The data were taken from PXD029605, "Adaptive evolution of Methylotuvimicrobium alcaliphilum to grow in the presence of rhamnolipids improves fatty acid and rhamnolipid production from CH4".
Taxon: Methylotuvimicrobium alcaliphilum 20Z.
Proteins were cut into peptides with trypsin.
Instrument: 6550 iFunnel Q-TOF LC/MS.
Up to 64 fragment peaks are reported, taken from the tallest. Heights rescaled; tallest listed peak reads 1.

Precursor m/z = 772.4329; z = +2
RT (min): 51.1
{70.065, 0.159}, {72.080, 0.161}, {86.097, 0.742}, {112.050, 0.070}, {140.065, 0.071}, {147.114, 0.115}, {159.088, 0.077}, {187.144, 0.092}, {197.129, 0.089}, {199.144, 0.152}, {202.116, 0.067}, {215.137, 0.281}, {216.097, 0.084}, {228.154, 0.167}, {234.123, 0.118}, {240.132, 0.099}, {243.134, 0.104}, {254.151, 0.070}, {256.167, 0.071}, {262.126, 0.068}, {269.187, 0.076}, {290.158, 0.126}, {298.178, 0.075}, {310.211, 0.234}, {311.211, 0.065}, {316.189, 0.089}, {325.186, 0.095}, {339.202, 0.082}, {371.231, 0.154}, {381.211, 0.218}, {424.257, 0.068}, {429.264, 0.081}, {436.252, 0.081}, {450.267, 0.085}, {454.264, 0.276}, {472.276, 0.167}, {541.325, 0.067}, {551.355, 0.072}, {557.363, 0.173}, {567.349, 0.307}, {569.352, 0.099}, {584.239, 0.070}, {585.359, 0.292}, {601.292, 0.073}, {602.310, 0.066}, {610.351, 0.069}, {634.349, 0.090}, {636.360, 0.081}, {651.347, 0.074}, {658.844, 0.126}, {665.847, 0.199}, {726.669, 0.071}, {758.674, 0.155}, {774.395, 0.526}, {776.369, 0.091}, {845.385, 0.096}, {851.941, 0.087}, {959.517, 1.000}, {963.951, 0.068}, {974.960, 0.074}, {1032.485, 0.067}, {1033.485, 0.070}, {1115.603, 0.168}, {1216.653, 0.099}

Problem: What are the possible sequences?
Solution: LTITGVPDLPGVAYK
ID confidence: very strong, 99%

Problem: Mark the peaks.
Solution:
959.517,y9
86.097,immonium L/I
567.349,b6-18
585.359,b6
215.137,b2
310.211,b3-18
381.211,y3
557.363,a6
1115.603,y11
72.080,immonium V
70.065,immonium P
147.114,y1
1216.653,y12
325.186,int(PGVA)
187.144,a2
634.349,y6
197.129,b2-18
429.264,b4
254.151,int(GVP)

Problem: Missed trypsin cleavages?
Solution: Missed cleavages: none.

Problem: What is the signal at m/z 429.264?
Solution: The peak at m/z 429.264 belongs to b4, i.e. the first 4 residues (LTIT), charge 1+.

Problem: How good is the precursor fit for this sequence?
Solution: theoretical_mz=772.4401; error=-9.4 ppm.